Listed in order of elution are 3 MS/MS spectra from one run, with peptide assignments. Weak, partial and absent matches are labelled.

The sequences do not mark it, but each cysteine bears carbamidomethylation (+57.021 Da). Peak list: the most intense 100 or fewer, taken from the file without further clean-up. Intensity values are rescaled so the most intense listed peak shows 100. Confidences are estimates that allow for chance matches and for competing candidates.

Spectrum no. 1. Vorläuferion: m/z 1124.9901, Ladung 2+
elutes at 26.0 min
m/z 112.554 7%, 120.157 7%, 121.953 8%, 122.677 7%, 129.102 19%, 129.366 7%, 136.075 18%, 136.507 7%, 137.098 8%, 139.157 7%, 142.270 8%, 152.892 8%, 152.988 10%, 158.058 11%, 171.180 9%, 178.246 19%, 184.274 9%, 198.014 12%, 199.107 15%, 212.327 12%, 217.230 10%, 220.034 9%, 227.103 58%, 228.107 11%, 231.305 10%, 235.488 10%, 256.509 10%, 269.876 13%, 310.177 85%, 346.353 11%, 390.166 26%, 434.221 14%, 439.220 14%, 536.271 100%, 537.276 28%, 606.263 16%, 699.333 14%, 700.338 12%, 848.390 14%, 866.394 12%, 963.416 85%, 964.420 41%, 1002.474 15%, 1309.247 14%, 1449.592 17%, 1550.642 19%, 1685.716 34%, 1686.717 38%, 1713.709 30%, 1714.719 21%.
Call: IEDGRYNN(deam)GNNSNTYPEYK, high, 90%
Cleavages seen: 7 of 18
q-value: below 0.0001
Stretches of unproven order: I1-N7, G9-N13, Y18-K19
Labelled peaks:
129.102 → y(1)-H2O
136.075 → imm(Y)
199.107 → internal PE-CO
227.103 → internal PE
228.107 → internal PE isotope
310.177 → y(2)
390.166 → internal YPE
439.220 → y(3)
536.271 → y(4)
537.276 → y(4) isotope
606.263 → y(10)-H2O^2
699.333 → y(5)
700.338 → y(5) isotope
848.390 → b(7)
963.416 → b(8)
964.420 → b(8) isotope
1449.592 → b(13)
1550.642 → b(14)
1685.716 → a(15)
1686.717 → a(15) isotope
1713.709 → b(15)
1714.719 → b(15) isotope

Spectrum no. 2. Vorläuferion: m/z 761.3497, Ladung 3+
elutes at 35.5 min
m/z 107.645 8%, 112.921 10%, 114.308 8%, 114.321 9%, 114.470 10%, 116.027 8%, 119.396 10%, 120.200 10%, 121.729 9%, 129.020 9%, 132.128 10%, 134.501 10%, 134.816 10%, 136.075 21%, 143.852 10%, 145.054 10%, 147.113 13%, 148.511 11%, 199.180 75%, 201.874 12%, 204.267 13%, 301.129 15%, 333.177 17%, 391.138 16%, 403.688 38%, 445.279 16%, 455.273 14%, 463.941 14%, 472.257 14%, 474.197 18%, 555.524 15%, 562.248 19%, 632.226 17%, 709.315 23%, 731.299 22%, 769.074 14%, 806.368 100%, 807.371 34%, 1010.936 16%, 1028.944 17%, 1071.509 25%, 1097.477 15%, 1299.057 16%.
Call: LISDYHEVGGYGNAPFNN(deam)GEK, high, 85%; alternatively LISDYHEVGGYGNAPFN(deam)NGEK, very low, 5%
Cleavages seen: 6 of 20
Stretches of unproven order: L1-G10, Y11-A14, N17-N18, G19-E20
Labelled peaks (best match):
136.075 → imm(Y)
147.113 → y(1)
199.180 → a(2)
301.129 → internal YH
333.177 → y(3)
403.688 → y(7)^2
474.197 → internal PFNN(deam)
562.248 → y(5)
709.315 → y(6)
806.368 → y(7)
807.371 → y(7) isotope
1071.509 → b(10)

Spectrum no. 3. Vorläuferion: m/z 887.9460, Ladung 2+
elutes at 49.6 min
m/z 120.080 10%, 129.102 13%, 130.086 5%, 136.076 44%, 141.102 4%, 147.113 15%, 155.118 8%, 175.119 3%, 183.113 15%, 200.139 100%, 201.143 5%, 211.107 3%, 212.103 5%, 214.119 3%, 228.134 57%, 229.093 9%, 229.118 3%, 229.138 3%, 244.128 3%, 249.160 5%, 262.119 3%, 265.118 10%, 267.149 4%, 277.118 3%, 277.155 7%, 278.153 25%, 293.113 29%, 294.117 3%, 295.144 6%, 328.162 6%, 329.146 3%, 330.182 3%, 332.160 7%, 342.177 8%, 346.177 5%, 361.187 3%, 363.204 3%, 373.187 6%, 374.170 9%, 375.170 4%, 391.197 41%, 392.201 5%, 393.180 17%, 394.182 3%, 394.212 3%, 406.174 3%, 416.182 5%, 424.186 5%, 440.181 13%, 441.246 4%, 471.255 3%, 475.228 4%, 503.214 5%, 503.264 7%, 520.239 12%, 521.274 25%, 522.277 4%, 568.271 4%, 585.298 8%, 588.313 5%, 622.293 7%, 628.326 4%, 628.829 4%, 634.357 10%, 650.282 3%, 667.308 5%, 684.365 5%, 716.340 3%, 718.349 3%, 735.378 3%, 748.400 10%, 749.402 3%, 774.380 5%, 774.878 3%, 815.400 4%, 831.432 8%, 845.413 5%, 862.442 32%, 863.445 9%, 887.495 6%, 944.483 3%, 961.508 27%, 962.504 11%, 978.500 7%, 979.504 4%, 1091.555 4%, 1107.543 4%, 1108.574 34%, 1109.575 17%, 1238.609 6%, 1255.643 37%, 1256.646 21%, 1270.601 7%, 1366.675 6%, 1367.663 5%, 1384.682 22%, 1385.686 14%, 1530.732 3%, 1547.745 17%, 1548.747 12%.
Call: no confident match

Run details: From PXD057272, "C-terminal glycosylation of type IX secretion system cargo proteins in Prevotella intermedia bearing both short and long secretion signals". Organism of origin: Prevotella intermedia ATCC 25611 = DSM 20706. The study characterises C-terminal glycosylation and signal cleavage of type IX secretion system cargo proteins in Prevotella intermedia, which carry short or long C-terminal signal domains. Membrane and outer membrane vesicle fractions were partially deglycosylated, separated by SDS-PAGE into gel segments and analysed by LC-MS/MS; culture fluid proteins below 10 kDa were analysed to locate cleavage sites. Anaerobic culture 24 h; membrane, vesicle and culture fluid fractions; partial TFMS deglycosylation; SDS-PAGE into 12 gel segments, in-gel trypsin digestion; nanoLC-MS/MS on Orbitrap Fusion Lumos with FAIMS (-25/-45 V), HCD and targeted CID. The peptides result from digestion with trypsin. Instrument = Orbitrap Fusion Lumos.